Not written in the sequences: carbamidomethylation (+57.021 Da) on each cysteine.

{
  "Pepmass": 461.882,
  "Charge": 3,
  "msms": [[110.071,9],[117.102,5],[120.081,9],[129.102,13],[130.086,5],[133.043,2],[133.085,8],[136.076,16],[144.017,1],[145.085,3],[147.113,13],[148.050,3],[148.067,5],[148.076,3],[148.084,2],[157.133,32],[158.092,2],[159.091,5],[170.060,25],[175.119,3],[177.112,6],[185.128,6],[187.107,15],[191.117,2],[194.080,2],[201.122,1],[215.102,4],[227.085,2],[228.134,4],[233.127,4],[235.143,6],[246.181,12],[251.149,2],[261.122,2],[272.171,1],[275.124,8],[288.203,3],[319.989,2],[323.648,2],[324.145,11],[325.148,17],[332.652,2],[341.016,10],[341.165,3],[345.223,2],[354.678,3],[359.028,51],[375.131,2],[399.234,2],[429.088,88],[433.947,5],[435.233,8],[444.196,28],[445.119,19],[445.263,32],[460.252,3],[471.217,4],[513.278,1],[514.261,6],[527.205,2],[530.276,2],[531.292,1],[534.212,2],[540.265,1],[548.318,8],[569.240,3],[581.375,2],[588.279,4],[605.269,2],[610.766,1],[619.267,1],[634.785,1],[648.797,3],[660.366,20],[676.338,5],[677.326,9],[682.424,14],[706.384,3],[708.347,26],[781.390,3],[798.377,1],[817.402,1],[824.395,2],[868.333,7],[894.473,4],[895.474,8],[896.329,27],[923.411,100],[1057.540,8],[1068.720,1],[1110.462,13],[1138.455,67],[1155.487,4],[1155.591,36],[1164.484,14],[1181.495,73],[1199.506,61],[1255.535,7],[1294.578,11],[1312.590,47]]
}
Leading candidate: ALEEANTELEVK + a calcium ion in place of two protons (+37.947 Da) (site open)
Confidence: 85%
Observed mass: 1382.624 Da
Explained peaks: 923.411 y8-H2O, 1181.495 y10-H2O, 1138.455 b10, 1199.506 y10, 1312.590 y11, 157.133 a2, 896.329 b8, 1110.462 a10, 147.113 y1, 129.102 y1-H2O, 246.181 y2, 1294.578 y11-H2O, 868.333 a8, 185.128 b2, 130.086 y1-NH3, 471.217 y8^2+

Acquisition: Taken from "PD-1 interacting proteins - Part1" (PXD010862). Species: Mus musculus. Sample details: material: CD4+ effector T cells; extract: Strep-Tactin affinity purification of PD-1 complexes. Proteolysis: trypsin. Recorded on Orbitrap Fusion Lumos. Multiply charged fragments may be listed at their singly charged m/z, since the data were charge-deconvoluted.